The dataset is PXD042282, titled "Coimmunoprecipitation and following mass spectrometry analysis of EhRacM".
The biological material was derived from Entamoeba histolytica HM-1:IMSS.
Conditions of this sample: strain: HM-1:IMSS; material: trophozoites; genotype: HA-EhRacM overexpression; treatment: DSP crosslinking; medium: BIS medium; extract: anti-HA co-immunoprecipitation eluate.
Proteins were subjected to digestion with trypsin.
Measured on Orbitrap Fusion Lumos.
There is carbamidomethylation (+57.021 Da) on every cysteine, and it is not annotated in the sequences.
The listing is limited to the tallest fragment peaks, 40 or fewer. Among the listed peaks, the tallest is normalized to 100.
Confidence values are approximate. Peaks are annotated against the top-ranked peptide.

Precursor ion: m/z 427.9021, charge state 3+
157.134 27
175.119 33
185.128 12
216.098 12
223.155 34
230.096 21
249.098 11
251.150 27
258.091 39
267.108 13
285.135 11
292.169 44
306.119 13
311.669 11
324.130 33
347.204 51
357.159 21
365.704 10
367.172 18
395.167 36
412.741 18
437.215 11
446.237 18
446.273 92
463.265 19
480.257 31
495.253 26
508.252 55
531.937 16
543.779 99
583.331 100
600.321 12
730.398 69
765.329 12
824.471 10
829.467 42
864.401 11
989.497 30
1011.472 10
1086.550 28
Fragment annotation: [(175.119, "y1"), (216.098, "a2"), (292.169, "y5^2"), (412.741, "y8^2"), (446.273, "y4"), (463.265, "y9^2"), (495.253, "b10-NH3^2"), (583.331, "y5"), (824.471, "y8"), (989.497, "b10-NH3")]
Ranking:
1. NELTGALHGLTR (fairly high)
Modified residues: none | Backbone bonds with an ion: 5 of 11 | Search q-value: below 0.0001 | Organism: Entamoeba histolytica | Order taken from the database: N1-L3, G5-L7, G9-T11
Likely interfering peptide: IAGEHLPCVFHVTAR [z=4] - b2 185.128, y3 347.204, b5 508.252, y6 730.398, y7 829.467, y9 1086.550